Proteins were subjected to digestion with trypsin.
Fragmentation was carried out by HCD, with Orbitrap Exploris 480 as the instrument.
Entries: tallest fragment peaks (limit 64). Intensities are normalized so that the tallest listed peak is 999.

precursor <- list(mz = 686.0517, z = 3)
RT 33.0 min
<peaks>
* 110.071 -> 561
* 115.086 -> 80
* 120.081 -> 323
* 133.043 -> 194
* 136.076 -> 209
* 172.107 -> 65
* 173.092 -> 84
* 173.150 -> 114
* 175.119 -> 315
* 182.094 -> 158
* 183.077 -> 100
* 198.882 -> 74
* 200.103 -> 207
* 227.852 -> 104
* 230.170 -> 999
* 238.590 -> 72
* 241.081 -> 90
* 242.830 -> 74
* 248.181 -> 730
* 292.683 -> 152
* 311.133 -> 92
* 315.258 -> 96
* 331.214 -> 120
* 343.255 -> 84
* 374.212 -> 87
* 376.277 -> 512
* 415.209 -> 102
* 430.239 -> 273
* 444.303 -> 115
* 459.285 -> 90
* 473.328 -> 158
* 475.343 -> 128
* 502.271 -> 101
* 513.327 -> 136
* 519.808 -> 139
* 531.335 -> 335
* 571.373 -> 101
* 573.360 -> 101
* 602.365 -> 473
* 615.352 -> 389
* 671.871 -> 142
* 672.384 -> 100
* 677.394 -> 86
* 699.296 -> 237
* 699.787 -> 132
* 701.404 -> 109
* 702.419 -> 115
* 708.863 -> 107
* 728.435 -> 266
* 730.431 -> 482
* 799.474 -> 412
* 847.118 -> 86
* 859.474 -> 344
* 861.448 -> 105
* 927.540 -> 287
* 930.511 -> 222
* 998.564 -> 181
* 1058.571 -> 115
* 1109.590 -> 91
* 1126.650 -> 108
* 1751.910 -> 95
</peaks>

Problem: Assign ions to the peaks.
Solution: 175.119 -> y_1 | 374.212 -> y_3 | 502.271 -> y_4 | 615.352 -> y_5 | 728.435 -> y_6 | 799.474 -> y_7 | 927.540 -> y_8 | 998.564 -> y_9 | 1126.650 -> y_10 | 331.214 -> b_1 | 444.303 -> b_2 | 531.335 -> b_3 | 602.365 -> b_4 | 730.431 -> b_5 | 859.474 -> b_6 | 930.511 -> b_7 | 1058.571 -> b_8 | 1109.590 -> y_10-NH3 | 513.327 -> b_3-H2O | 230.170 -> whole tag

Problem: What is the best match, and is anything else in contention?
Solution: {"[TMT6plex]-TISAQEAQAQAILQQAR": "very high"}